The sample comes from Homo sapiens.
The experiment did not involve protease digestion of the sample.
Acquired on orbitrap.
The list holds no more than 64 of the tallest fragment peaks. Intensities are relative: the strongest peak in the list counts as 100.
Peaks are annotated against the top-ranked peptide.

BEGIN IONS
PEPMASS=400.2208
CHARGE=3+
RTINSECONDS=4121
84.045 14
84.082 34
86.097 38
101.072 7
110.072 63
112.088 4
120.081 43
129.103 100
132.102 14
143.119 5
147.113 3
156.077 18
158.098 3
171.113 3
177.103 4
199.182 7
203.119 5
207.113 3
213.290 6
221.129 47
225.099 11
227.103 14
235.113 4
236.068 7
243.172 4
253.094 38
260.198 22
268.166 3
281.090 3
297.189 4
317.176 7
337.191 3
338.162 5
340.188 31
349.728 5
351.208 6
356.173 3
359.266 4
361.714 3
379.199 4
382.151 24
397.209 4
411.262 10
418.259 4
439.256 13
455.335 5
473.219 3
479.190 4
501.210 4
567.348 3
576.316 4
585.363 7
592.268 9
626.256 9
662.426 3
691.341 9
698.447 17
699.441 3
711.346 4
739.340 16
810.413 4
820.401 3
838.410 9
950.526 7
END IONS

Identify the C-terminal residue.
Leucine or isoleucine, written L/I.

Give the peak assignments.
| m/z | ion |
|---|---|
| 84.045 | immonium E-H2O |
| 84.082 | immonium K-NH3 |
| 86.097 | immonium L/I |
| 110.072 | immonium H |
| 120.081 | immonium F |
| 132.102 | y1+ |
| 221.129 | a2+ |
| 243.172 | y2-NH3+ |
| 260.198 | y2+ |
| 340.188 | internal-PEL |
| 349.728 | y6++ |
| 359.266 | y3+ |
| 418.259 | y7++ |
| 439.256 | internal-PELV |
| 473.219 | a4+ |
| 479.190 | internal-DHPE |
| 501.210 | b4+ |
| 567.348 | internal-PELVK |
| 698.447 | y6+ |
| 950.526 | y8+ |

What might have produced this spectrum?
TFDHPELVKL (confidence 99%)

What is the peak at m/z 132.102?
At m/z 132.102 the ion is y1+, which denotes the last residue (L), charge 1+.

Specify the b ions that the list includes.
b4.

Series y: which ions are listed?
y1, y2, y3, y6, y7 and y8.